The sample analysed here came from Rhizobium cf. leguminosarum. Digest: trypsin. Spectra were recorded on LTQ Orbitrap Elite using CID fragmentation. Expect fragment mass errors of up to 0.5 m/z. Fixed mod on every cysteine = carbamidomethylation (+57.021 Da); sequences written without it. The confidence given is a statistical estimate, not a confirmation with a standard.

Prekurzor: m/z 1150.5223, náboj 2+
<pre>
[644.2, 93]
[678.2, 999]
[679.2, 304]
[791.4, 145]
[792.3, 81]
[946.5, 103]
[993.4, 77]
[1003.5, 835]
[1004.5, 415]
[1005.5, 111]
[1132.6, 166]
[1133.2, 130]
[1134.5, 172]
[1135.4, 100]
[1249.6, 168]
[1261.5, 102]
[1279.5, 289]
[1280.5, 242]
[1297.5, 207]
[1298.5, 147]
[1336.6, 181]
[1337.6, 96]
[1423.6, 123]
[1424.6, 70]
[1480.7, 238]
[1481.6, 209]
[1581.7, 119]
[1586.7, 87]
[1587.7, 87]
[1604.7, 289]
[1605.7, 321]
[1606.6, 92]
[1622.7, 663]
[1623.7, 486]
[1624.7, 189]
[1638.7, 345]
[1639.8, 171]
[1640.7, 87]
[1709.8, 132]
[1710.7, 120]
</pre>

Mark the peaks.
* 678.2 = y6
* 1003.5 = y9 +PDI
* 1134.5 = y10 +M
* 1249.6 = y11 +D
* 1336.6 = y12 +S
* 1423.6 = y13 +S
* 1480.7 = y14 +G
* 1581.7 = y15 +T
* 1638.7 = y16 +G
* 1709.8 = y17 +A
* 1297.5 = b14
* 1622.7 = b17 +PDI
* 644.2 = b7-18
* 1279.5 = b14-18
* 1604.7 = b17-18
* 791.4 = y7 or y15^2
* 946.5 = b11-18 or y19-18^2
* 679.2 = y6+i
* 1004.5 = y9+i
* 1135.4 = y10+i
* 1280.5 = b14-18+i
* 1298.5 = b14+i
* 1337.6 = y12+i
* 1424.6 = y13+i
* 1481.6 = y14+i
* 1623.7 = b17+i
* 1639.8 = y16+i
* 1710.7 = y17+i

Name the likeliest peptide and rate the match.
GFDASLAGTGSSDMPDIPAEFSK
Assignment confidence: 99%
Alternatives: none found

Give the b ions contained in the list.
b14 and b17.

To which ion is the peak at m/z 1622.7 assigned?
The signal at m/z 1622.7 is annotated b17: the first 17 residues (GFDASLAGTGSSDMPDI), charge 1+.